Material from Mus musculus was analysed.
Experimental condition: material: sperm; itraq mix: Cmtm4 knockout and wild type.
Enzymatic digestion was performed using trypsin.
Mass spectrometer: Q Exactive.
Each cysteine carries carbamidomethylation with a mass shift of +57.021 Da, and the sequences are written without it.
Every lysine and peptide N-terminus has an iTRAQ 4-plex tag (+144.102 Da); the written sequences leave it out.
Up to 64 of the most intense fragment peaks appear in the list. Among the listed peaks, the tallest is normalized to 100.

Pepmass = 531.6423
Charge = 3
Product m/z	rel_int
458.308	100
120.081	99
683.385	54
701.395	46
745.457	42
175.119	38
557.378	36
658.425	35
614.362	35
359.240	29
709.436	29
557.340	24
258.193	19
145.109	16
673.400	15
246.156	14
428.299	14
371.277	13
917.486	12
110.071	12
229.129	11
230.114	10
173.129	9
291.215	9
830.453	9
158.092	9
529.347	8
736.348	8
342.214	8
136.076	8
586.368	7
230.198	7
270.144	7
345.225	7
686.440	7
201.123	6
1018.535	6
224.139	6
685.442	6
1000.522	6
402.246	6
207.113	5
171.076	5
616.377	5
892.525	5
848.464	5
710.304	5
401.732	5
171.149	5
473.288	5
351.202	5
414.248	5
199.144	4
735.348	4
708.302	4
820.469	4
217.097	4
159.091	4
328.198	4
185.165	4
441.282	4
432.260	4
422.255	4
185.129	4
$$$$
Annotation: y1 = 175.12; y2 = 246.16; y3 = 359.24; y4 = 458.31; y5 = 557.38; y6 = 658.43; y7 = 745.46; y8 = 892.53; b1 = 258.19; b2 = 371.28; b3 = 428.30; b4 = 557.34; b5 = 614.36; b6 = 701.40; b7 = 848.46; y1-17 = 158.09; y2-17 = 229.13; y3-17 = 342.21; y4-17 = 441.28; b6-18 = 683.39; b7-18 = 830.45; b8-18 = 917.49; b9-18 = 1018.54; a1 = 230.20; a4 = 529.35; a5 = 586.37; a6 = 673.40; a7 = 820.47; int. VV-28 = 171.15; int. TV-28 = 173.13; int. LA = 185.13; int. VV = 199.14; int. TV = 201.12; imm F = 120.08; whole tag = 145.11
Possible identities: {"ILGEGSFSTVVLAR": "very strong"}
Molecular formula: C69[13C]3H121N18[15N]O21; Theoretical neutral mass: 1591.9055 Da; Backbone bonds with an ion: 13 of 13; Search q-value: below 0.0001; Precursor neutral mass: 1591.905 Da; Order taken from the database: none